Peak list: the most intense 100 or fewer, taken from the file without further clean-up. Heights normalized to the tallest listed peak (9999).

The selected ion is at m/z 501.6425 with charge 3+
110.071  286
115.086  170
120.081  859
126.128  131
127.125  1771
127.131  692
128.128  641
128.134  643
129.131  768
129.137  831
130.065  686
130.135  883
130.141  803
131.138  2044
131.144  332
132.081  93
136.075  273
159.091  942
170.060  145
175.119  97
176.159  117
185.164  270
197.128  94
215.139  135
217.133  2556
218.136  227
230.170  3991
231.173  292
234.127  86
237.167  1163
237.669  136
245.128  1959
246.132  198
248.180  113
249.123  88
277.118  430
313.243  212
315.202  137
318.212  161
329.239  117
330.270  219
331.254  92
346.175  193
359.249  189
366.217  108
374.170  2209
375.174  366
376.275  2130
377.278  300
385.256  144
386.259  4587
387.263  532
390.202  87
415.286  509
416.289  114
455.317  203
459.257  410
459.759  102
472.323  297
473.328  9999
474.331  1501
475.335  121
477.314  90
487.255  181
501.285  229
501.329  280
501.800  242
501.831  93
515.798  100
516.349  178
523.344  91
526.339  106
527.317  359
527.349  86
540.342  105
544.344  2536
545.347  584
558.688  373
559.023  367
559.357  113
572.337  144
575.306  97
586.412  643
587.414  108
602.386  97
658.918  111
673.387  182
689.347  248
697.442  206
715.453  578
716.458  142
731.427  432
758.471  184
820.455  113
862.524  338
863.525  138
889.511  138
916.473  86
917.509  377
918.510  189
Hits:
#1 WK(+229.16)PFEIPK(+229.16), very strong
PTMs: a TMT 6/10/11-plex tag on K2 and a TMT 6/10/11-plex tag on K8 | Formula: C69[13C]8H117N13[15N]2O15 | Error: -0.4 ppm | Explained intensity: 78% | Bond coverage: 7 of 7 | From protein: Homogentisate 1,2-dioxygenase (Hgd, O09173) | Species: Mus musculus | Measured neutral mass: 1501.906 Da | Residues whose order the peaks leave open: none
Peak labels: 376.275 is y1; 473.328 is y2; 237.167 is y2^2+; 586.412 is y3; 715.453 is y4; 862.524 is y5; 658.918 is y7^2+; 544.344 is b2; 917.509 is b5; 459.257 is b5^2+; 515.798 is b6^2+; 359.249 is y1-NH3; 455.317 is y2-H2O; 697.442 is y4-H2O; 526.339 is b2-H2O; 527.317 is b2-NH3; 516.349 is a2; 889.511 is a5; 217.133 is int. PF-CO; 245.128 is int. PF; 249.123 is int. FE-CO; 277.118 is int. FE; 374.170 is int. PFE; 390.202 is int. FEI; 487.255 is int. PFEI; 602.386 is int. K(+229.16)PF; 731.427 is int. K(+229.16)PFE; 120.081 is immonium F; 159.091 is immonium W; 230.170 is cleaved tag; 126.128 is tag reporter; 127.125 is tag reporter; 127.131 is tag reporter; 128.128 is tag reporter; 128.134 is tag reporter; 129.131 is tag reporter; 129.137 is tag reporter; 130.135 is tag reporter; 130.141 is tag reporter; 131.138 is tag reporter; 131.144 is tag reporter; 218.136 is int. PF-CO M+1; 231.173 is cleaved tag M+1; 237.669 is y2^2+ M+1; 246.132 is int. PF M+1; 375.174 is int. PFE M+1; 377.278 is y1 M+1; 459.759 is b5^2+ M+1; 474.331 is y2 M+1; 475.335 is y2 M+2; 545.347 is b2 M+1; 587.414 is y3 M+1; 716.458 is y4 M+1; 863.525 is y5 M+1; 918.510 is b5 M+1

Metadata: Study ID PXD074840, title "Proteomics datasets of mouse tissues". The biological material was derived from Mus musculus. Conditions of this sample: strain: C57BL/6N; sex: male and female mixed in TMT set. The enzyme used for digestion was trypsin. Fragmentation was carried out by HCD, with Orbitrap Exploris 240 as the instrument.